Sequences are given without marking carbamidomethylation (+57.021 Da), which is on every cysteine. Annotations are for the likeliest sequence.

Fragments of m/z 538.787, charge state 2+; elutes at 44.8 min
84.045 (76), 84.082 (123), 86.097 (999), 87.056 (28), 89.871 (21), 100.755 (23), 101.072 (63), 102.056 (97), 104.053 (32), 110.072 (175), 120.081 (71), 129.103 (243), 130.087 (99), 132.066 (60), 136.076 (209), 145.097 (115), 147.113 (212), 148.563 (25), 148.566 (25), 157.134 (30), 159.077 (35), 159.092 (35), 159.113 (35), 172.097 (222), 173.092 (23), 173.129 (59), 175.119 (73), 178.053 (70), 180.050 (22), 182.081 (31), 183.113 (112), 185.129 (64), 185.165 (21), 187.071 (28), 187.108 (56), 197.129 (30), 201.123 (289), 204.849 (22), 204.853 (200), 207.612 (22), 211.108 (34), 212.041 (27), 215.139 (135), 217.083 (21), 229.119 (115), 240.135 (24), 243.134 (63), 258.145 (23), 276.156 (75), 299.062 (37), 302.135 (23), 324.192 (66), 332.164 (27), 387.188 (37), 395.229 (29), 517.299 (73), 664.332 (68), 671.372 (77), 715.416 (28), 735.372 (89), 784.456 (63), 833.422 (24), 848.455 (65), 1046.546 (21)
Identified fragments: immonium E-18 84.045, immonium K-17 84.082, immonium L/I 86.097, immonium Q 101.072, a1 102.056, immonium M 104.053, y1-18 129.103, y1-17 130.087, y1 147.113, int LA-28 157.134, int LA 185.129, a2 201.123, b2-18 211.108, b2 229.119, y2-18 258.145, y2 276.156, b3-18 324.192, int LAM[Oxidation] 332.164, y3-17 387.188, b4-18 395.229, y4 517.299, y5 664.332, y6-64 671.372, y6 735.372, y7-64 784.456, y7 848.455
Proposed peptide: EVLAM[Oxidation]IQEK (prob. 0.99)
Modified residues: oxidation on M5 | Formula: C46H81N11O16S | Calculated monoisotopic mass: 1075.5583 Da | Intensity explained: 58% | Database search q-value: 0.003 | Measured neutral mass: 1075.559 Da

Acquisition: The peptides come from proteins digested with trypsin. Instrument used: Q Exactive.